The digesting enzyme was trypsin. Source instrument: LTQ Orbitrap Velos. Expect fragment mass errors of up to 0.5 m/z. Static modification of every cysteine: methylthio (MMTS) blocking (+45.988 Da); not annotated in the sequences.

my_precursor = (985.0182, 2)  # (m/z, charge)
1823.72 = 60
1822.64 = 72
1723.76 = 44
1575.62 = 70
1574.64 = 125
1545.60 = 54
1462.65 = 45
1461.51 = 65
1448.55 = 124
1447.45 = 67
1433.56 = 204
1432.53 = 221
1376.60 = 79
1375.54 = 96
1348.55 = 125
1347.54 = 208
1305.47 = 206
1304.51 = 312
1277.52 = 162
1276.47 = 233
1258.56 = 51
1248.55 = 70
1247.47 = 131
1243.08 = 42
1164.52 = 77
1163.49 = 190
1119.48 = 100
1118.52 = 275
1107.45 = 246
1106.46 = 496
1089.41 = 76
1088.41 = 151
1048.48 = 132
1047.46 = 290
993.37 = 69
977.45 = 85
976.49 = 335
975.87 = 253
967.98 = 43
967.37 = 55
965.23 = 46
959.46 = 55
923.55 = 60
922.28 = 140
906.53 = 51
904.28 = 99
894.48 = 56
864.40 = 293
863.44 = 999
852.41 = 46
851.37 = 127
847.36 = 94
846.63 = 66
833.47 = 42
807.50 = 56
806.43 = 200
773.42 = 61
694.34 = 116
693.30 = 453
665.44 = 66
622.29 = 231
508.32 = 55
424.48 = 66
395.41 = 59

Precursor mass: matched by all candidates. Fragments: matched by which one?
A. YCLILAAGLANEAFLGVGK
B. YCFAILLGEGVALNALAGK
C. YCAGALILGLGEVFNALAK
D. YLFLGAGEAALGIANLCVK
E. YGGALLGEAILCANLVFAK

YLFLGAGEAALGIANLCVK, listed as D. Number of matched b and y ions: 3 for A, 1 for B, 3 for C, 29 for D and 2 for E.

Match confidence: 99%
Marked peaks: y4+ = 508.32 | y5+ = 622.29 | b6+ = 665.44 | y6+ = 693.30 | y16++ = 773.42 | y7+ = 806.43 | y7+ 13C = 807.50 | b8-H2O+ = 833.47 | y17++ = 847.36 | b8+ = 851.37 | b8+ 13C = 852.41 | y8+ = 863.44 | y8+ 13C = 864.40 | b9-H2O+ = 904.28 | b9+ = 922.28 | y9-NH3+ = 959.46 | p-H2O++ = 975.87 | y9+ = 976.49 | y9+ 13C = 977.45 | b10+ = 993.37 | y10+ = 1047.46 | y10+ 13C = 1048.48 | b11-H2O+ = 1088.41 | b11-H2O+ 13C = 1089.41 | b11+ = 1106.46 | b11+ 13C = 1107.45 | y11+ = 1118.52 | y11+ 13C = 1119.48 | b12+ = 1163.49 | b12+ 13C = 1164.52 | y12+ = 1247.47 | b13-H2O+ = 1258.56 | b13+ = 1276.47 | b13+ 13C = 1277.52 | y13+ = 1304.51 | y13+ 13C = 1305.47 | b14+ = 1347.54 | b14+ 13C = 1348.55 | y14+ = 1375.54 | y14+ 13C = 1376.60 | y15+ = 1432.53 | y15+ 13C = 1433.56 | b15+ = 1461.51 | b15+ 13C = 1462.65 | y16+ = 1545.60 | b16+ = 1574.64 | b16+ 13C = 1575.62 | b17+ = 1723.76 | b18+ = 1822.64 | b18+ 13C = 1823.72